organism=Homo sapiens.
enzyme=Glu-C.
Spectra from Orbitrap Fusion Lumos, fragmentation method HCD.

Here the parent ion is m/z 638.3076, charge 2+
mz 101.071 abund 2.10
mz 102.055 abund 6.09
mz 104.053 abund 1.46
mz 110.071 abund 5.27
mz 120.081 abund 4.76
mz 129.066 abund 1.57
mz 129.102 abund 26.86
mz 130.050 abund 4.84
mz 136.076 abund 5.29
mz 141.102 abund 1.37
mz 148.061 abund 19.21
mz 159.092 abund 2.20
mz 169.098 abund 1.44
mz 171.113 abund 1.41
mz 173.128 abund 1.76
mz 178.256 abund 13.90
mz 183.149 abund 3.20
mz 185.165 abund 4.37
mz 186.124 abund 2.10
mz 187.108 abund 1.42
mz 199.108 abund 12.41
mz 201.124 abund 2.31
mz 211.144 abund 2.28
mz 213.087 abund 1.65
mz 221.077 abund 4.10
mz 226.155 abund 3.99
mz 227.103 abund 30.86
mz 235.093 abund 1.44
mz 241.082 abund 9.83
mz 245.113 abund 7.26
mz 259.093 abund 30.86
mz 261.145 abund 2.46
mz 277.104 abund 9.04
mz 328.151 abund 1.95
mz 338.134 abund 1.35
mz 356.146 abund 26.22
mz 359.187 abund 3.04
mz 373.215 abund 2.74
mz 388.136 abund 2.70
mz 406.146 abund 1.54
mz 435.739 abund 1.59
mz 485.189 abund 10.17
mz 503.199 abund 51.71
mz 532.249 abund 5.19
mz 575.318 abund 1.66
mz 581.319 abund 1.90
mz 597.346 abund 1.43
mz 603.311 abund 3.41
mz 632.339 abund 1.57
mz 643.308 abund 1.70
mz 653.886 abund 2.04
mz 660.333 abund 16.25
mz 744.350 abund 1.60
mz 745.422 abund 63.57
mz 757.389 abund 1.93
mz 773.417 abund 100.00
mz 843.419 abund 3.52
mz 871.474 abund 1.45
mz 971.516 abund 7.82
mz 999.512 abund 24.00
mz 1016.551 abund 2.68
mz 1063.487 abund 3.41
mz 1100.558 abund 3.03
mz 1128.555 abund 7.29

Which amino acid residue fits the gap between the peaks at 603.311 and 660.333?
The spacing comes out at 57.022. That corresponds to glycine (G), residue mass 57.021.

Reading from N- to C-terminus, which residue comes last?
Glutamate (E).

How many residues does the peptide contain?
11 amino acid residues.

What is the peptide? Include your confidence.
AMRIMGIPEEE
Estimated probability: 0.99
Alternative assignments: none found

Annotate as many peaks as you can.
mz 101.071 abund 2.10 ?
mz 102.055 abund 6.09 imm(E)
mz 104.053 abund 1.46 imm(M)
mz 110.071 abund 5.27 ?
mz 120.081 abund 4.76 ?
mz 129.066 abund 1.57 ?
mz 129.102 abund 26.86 ?
mz 130.050 abund 4.84 y1-H2O
mz 136.076 abund 5.29 ?
mz 141.102 abund 1.37 ?
mz 148.061 abund 19.21 y1
mz 159.092 abund 2.20 ?
mz 169.098 abund 1.44 ?
mz 171.113 abund 1.41 int(GI)
mz 173.128 abund 1.76 ?
mz 178.256 abund 13.90 ?
mz 183.149 abund 3.20 int(IP-CO)
mz 185.165 abund 4.37 ?
mz 186.124 abund 2.10 ?
mz 187.108 abund 1.42 ?
mz 199.108 abund 12.41 int(PE-CO)
mz 201.124 abund 2.31 ?
mz 211.144 abund 2.28 int(IP)
mz 213.087 abund 1.65 ?
mz 221.077 abund 4.10 ?
mz 226.155 abund 3.99 ?
mz 227.103 abund 30.86 int(PE)
mz 235.093 abund 1.44 ?
mz 241.082 abund 9.83 ?
mz 245.113 abund 7.26 ?
mz 259.093 abund 30.86 y2-H2O
mz 261.145 abund 2.46 ?
mz 277.104 abund 9.04 y2
mz 328.151 abund 1.95 ?
mz 338.134 abund 1.35 int(PEE-H2O)
mz 356.146 abund 26.22 int(PEE)
mz 359.187 abund 3.04 b3
mz 373.215 abund 2.74 ?
mz 388.136 abund 2.70 y3-H2O
mz 406.146 abund 1.54 y3
mz 435.739 abund 1.59 b8^2
mz 485.189 abund 10.17 y4-H2O
mz 503.199 abund 51.71 y4
mz 532.249 abund 5.19 ?
mz 575.318 abund 1.66 a5
mz 581.319 abund 1.90 ?
mz 597.346 abund 1.43 ?
mz 603.311 abund 3.41 b5
mz 632.339 abund 1.57 a6
mz 643.308 abund 1.70 b6-NH3
mz 653.886 abund 2.04 ?
mz 660.333 abund 16.25 b6
mz 744.350 abund 1.60 ?
mz 745.422 abund 63.57 a7
mz 757.389 abund 1.93 ?
mz 773.417 abund 100.00 b7
mz 843.419 abund 3.52 ?
mz 871.474 abund 1.45 ?
mz 971.516 abund 7.82 a9
mz 999.512 abund 24.00 b9
mz 1016.551 abund 2.68 ?
mz 1063.487 abund 3.41 ?
mz 1100.558 abund 3.03 a10
mz 1128.555 abund 7.29 b10

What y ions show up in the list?
y1, y2, y3 and y4.

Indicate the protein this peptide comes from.
Myosin-9 (MYH9, P35579), residues 325 to 335.

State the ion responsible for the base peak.
m/z 773.417 is identified as b7, representing the first 7 residues (AMRIMGI), charge 1+.

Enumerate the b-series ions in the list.
b3, b5, b6, b7, b8, b9 and b10.